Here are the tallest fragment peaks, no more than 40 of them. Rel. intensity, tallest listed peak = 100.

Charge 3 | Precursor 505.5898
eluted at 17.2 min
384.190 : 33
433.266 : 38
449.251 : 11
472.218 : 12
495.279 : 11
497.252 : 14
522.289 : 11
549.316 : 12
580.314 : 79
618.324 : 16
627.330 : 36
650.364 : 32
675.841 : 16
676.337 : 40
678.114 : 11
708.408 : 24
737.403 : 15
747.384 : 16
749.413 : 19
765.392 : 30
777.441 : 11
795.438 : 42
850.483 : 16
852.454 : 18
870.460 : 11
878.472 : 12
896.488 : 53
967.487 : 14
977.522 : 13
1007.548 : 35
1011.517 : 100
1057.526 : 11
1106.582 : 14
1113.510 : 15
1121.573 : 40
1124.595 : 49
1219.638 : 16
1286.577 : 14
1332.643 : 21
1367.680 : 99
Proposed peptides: {"FNELDTSKPVHVE": "99%"}
Formula: C67H103N17O23 | Monoisotopic mass: 1513.7413 Da | Precursor mass error: +4.2 ppm | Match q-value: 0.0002 | Residues whose order the peaks leave open: F1-N2, P9-V10, H11-V12
Marked peaks:
m/z 384.190: y3
m/z 580.314: y5
m/z 708.408: y6
m/z 795.438: y7
m/z 896.488: y8
m/z 1011.517: y9
m/z 1124.595: y10
m/z 627.330: y11++
m/z 1367.680: b12
m/z 777.441: y7-H2O
m/z 878.472: y8-H2O
m/z 497.252: y9-H2O++
m/z 1106.582: y10-H2O
m/z 618.324: y11-H2O++
m/z 675.841: b12-NH3++

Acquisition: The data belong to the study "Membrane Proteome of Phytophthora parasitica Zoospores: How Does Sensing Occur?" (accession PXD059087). Sample species: Phytophthora nicotianae. Experimental condition: material: zoospore flagella membrane fraction; time: zoospore stage; medium: V8 liquid medium, then 2% water agar for 7 days, zoospores released in water; extract: membrane-enriched (Mem-PER), SDS-PAGE gel band in-gel tryptic digest. Cleaved with trypsin. MS instrument: timsTOF Pro.